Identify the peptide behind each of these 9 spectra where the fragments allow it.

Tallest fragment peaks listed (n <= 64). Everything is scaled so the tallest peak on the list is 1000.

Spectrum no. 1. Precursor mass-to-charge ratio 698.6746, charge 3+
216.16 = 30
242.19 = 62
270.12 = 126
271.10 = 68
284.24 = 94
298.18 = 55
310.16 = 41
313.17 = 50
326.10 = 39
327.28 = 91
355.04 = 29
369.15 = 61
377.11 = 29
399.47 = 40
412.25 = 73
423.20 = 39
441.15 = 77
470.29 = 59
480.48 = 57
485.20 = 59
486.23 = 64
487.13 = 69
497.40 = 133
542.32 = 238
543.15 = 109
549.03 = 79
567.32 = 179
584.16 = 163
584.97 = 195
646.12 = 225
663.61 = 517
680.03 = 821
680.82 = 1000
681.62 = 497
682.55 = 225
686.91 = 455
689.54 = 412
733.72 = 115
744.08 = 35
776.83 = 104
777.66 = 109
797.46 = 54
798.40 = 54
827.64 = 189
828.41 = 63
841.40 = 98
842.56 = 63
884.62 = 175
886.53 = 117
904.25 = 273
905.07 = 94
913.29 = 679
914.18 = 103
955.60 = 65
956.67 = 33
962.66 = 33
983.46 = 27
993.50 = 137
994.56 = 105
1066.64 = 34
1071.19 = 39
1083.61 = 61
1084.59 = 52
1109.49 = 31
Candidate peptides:
  [+27.9949]-QLGNTSSVANTPSEIPDAHK	probable
Precursor mass error: -0.3 ppm | Backbone bonds with an ion: 11 of 19
What each peak is: 242.19 [a2], 270.12 [b2], 284.24 [y2], 310.16 [b3-NH3], 327.28 [b3], 423.20 [b4-H2O], 441.15 [b4], 470.29 [y4], 497.40 [y9^2+], 542.32 [b5], 543.15 [b5 isotope], 567.32 [y5], 689.54 [y13^2+], 733.72 [y14^2+], 776.83 [y15^2+], 797.46 [b8-H2O], 827.64 [y16^2+], 884.62 [y17^2+], 886.53 [b9], 913.29 [y18^2+], 983.46 [b10-NH3], 993.50 [y9], 994.56 [y9 isotope], 1083.61 [b11-H2O], 1084.59 [b11-H2O isotope]

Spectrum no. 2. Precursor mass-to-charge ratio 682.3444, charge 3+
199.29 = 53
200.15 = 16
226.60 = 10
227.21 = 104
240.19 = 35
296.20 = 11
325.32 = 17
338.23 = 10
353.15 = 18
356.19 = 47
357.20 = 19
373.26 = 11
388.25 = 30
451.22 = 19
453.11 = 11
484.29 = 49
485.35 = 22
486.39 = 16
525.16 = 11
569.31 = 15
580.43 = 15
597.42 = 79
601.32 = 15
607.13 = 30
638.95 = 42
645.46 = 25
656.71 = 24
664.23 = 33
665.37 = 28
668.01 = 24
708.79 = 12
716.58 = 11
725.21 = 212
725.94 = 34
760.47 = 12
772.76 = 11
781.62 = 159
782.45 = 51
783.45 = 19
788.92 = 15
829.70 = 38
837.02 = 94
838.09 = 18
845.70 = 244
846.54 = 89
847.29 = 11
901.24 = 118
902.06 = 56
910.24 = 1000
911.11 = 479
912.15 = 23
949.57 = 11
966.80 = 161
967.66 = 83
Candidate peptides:
  ILEQID[+57.0215]ENWSKEDLQK	uncertain
  ILEQIDE[+57.0215]NWSKEDLQK	outside chance
What each peak is (best match): 199.29 [a2], 227.21 [b2], 356.19 [b3], 388.25 [y3], 484.29 [b4], 597.42 [b5], 725.21 [y11^2+], 781.62 [y12^2+], 845.70 [y13^2+], 901.24 [y14-H2O^2+ or y14-NH3^2+], 910.24 [y14^2+], 966.80 [y15^2+]

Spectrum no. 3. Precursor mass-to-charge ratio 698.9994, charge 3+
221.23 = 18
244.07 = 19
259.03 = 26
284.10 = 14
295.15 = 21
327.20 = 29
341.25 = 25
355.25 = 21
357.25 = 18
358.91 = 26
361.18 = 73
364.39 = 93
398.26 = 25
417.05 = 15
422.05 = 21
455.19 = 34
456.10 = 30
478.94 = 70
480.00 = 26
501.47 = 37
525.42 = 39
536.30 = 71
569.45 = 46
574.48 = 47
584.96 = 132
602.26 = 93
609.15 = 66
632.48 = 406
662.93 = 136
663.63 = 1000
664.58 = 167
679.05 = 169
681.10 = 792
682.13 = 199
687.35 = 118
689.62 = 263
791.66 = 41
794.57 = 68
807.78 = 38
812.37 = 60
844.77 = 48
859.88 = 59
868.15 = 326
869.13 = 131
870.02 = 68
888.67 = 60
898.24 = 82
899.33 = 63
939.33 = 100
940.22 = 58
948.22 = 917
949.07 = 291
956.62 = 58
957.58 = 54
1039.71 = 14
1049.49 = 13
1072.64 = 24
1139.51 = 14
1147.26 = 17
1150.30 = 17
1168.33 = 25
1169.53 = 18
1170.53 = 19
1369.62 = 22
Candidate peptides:
  SIC[+57.0215]FENC[+57.0215]LN[+0.9840]NDPEILKK	favoured
  SIC[+57.0215]FENC[+57.0215]LNN[+0.9840]DPEILKK	outside chance
What each peak is (best match): 361.18 [b3], 364.39 [y6^2+], 478.94 [y8^2+], 501.47 [y4], 536.30 [y9^2+], 632.48 [y15^3+], 794.57 [y13^2+], 868.15 [y14^2+], 948.22 [y15^2+], 956.62 [y8], 1139.51 [b9]

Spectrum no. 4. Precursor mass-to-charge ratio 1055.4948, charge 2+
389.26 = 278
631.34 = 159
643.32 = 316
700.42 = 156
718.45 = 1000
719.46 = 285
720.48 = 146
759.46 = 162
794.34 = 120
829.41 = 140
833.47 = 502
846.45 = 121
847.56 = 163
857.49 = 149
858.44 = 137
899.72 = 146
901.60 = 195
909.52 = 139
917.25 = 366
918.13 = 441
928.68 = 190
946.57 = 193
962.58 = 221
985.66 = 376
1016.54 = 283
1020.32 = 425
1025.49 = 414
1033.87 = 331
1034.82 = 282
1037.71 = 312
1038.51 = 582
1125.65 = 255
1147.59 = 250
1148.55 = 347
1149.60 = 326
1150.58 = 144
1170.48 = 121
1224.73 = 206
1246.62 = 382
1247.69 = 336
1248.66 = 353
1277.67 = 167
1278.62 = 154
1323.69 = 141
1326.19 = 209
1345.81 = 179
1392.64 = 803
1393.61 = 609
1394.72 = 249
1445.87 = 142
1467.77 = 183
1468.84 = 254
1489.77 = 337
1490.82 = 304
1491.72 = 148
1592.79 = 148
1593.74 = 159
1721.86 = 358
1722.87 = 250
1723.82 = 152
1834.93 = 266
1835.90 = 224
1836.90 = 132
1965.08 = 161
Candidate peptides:
  IYNTEGSVVYEDSLELEK with a sodium ion in place of a proton (+21.982 Da); the site is not settled	probable
What each peak is: 389.26 [y3], 631.34 [y5], 643.32 [b5], 700.42 [b6 or y6-H2O], 718.45 [y6], 719.46 [y6 isotope], 759.46 [a7], 833.47 [y7], 962.58 [y8], 1125.65 [y9], 1148.55 [b10], 1224.73 [y10], 1277.67 [b11], 1278.62 [b11 isotope], 1323.69 [y11], 1392.64 [b12], 1393.61 [b12 isotope], 1467.77 [y13], 1592.79 [b14], 1593.74 [b14 isotope], 1721.86 [b15], 1722.87 [b15 isotope], 1834.93 [b16], 1835.90 [b16 isotope]

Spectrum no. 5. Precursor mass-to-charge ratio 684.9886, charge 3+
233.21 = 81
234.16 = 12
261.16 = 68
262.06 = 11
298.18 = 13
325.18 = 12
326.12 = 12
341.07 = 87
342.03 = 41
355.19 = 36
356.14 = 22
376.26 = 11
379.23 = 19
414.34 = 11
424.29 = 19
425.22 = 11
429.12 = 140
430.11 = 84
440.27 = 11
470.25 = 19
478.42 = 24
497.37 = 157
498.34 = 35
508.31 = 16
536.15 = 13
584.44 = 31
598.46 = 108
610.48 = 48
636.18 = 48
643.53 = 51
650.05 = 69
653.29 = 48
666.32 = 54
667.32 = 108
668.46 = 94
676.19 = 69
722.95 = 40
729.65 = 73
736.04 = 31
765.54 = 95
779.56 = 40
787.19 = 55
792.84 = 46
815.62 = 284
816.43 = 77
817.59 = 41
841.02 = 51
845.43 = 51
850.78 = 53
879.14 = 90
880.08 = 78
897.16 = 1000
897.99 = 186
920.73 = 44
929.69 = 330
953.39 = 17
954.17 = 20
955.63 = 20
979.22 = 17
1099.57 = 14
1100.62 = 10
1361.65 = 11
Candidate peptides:
  FLYGDGN[+0.9840]GKGDNDN[+0.9840]GLGPLK	favoured
  FLYGDGN[+0.9840]GKGDN[+0.9840]DNGLGPLK	outside chance
  FLYGDGNGKGDN[+0.9840]DN[+0.9840]GLGPLK	outside chance
What each peak is (best match): 233.21 [a2], 261.16 [b2], 584.44 [y6], 598.46 [y18^3+], 643.53 [y13^2+], 653.29 [b6], 729.65 [y15^2+], 787.19 [y16^2+], 815.62 [y17^2+], 897.16 [y18^2+]

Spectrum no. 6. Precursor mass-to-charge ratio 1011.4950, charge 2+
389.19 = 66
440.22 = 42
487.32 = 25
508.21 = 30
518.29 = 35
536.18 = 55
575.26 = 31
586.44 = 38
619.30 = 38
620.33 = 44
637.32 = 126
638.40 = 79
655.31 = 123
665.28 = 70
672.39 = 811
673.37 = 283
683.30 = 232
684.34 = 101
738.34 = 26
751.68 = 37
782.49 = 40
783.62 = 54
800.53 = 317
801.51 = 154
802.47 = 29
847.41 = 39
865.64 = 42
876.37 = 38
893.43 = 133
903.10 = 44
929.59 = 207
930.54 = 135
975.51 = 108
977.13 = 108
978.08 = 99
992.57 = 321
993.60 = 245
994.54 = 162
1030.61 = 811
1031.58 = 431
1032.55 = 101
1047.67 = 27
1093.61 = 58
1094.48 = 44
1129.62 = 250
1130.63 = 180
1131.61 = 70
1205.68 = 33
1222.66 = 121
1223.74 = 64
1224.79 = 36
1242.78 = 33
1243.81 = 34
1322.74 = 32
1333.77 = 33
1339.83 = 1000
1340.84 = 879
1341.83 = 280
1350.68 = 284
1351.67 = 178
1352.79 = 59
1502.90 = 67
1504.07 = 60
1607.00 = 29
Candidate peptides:
  [+27.9949]-FESQYPIVTEQPSAEIR	uncertain
  FES[+27.9949]QYPIVTEQPSAEIR	outside chance
What each peak is (best match): 575.26 [y5], 655.31 [a5], 665.28 [b5-H2O], 672.39 [y6], 673.37 [y6 isotope], 683.30 [b5], 684.34 [b5 isotope], 782.49 [y7-H2O], 800.53 [y7], 801.51 [y7 isotope], 865.64 [a7], 876.37 [b7-NH3], 893.43 [b7], 929.59 [y8], 930.54 [y8 isotope], 975.51 [b8-NH3], 992.57 [b8], 993.60 [b8 isotope], 1030.61 [y9], 1031.58 [y9 isotope], 1093.61 [b9], 1094.48 [b9 isotope], 1129.62 [y10], 1130.63 [y10 isotope], 1205.68 [b10-NH3], 1222.66 [b10], 1223.74 [b10 isotope], 1242.78 [y11], 1333.77 [b11-NH3], 1339.83 [y12], 1340.84 [y12 isotope], 1350.68 [b11], 1351.67 [b11 isotope], 1502.90 [y13], 1504.07 [y13 isotope]

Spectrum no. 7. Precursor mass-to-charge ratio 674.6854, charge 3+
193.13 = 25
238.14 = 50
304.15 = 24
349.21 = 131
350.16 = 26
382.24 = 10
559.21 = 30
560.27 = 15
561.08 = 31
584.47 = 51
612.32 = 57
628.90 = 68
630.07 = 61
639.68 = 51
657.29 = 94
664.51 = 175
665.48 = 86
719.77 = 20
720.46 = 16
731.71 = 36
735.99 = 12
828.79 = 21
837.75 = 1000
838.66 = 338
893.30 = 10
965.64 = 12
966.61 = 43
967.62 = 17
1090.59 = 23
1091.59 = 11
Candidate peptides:
  [+57.0215]-YQPDGVVVHRDDPALVGK	outside chance
What each peak is: 193.13 [a1], 349.21 [b2], 350.16 [b2 isotope], 561.08 [b4], 584.47 [y6], 731.71 [y14^2+], 837.75 [y16^2+], 1090.59 [y10-NH3], 1091.59 [y10-NH3 isotope]

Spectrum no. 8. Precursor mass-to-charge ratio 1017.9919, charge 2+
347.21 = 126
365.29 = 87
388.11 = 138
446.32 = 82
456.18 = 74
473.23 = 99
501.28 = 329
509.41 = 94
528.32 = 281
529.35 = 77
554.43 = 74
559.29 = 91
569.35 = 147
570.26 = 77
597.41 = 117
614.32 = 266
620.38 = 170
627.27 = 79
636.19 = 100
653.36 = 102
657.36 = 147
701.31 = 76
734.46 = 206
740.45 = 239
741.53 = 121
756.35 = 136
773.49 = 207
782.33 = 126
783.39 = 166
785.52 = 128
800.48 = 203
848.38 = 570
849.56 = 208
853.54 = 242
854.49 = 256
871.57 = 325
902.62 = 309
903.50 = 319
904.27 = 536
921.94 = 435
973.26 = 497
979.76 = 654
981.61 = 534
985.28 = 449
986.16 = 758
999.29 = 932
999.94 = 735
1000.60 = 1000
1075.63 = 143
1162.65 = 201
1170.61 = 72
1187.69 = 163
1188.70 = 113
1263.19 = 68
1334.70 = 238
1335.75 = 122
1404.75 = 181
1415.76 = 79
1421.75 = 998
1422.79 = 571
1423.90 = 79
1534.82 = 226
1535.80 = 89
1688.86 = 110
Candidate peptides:
  C[+57.0215]LNLISD[+57.0215]SNINNSSVAEK	favoured
What each peak is: 347.21 [y3], 388.11 [b3], 446.32 [y4], 473.23 [a4], 501.28 [b4], 597.41 [b5-NH3], 614.32 [b5], 620.38 [y6], 701.31 [b6], 734.46 [y7], 848.38 [y8], 849.56 [y8 isotope], 1075.63 [y10], 1162.65 [y11], 1170.61 [b10-NH3], 1187.69 [b10], 1188.70 [b10 isotope], 1334.70 [y12], 1335.75 [y12 isotope], 1404.75 [y13-NH3], 1415.76 [b12], 1421.75 [y13], 1422.79 [y13 isotope], 1534.82 [y14], 1535.80 [y14 isotope], 1688.86 [b15]

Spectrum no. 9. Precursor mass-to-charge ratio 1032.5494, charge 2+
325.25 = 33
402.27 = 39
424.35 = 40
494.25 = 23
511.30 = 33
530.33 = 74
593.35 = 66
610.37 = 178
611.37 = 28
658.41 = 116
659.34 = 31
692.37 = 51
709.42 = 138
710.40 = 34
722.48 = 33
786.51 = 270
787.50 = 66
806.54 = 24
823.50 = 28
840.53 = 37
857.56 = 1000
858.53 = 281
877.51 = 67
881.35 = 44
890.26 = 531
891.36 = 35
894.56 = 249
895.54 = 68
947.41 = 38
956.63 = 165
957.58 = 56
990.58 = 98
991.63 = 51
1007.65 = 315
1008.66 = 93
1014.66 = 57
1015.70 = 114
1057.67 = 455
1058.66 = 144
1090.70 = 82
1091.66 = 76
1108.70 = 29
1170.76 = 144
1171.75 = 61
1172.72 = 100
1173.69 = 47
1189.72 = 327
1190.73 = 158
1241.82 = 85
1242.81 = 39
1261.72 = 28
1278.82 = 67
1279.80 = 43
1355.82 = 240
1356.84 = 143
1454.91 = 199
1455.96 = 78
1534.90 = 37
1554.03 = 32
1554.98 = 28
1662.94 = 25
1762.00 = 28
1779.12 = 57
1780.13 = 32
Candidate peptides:
  [+57.0215]-NNPQVVNAITVAQQQVQR	uncertain
What each peak is: 402.27 [y3], 494.25 [b4-NH3], 511.30 [b4], 530.33 [y4], 593.35 [b5-NH3], 610.37 [b5], 611.37 [b5 isotope], 658.41 [y5], 659.34 [y5 isotope], 692.37 [b6-NH3], 709.42 [b6], 710.40 [b6 isotope], 786.51 [y6], 787.50 [y6 isotope], 806.54 [b7-NH3], 823.50 [b7], 840.53 [y7-NH3], 857.56 [y7], 858.53 [y7 isotope], 877.51 [b8-NH3], 890.26 [y16^2+], 894.56 [b8], 895.54 [b8 isotope], 956.63 [y8], 957.58 [y8 isotope], 990.58 [b9-NH3], 991.63 [b9-NH3 isotope], 1007.65 [b9], 1008.66 [b9 isotope], 1057.67 [y9], 1058.66 [y9 isotope], 1090.70 [b10-H2O], 1108.70 [b10], 1170.76 [y10], 1171.75 [y10 isotope], 1189.72 [b11-H2O], 1241.82 [y11], 1242.81 [y11 isotope], 1261.72 [b12-NH3], 1278.82 [b12], 1279.80 [b12 isotope], 1355.82 [y12], 1356.84 [y12 isotope], 1454.91 [y13], 1455.96 [y13 isotope], 1534.90 [b14], 1554.03 [y14], 1554.98 [y14 isotope], 1662.94 [b15], 1779.12 [y16], 1780.13 [y16 isotope]

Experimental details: In terms of species, the sample is from Saccharomyces cerevisiae. Digested with trypsin. Instrument used: Orbitrap Fusion. Low-resolution MS/MS; allow 0.5 m/z on fragment masses.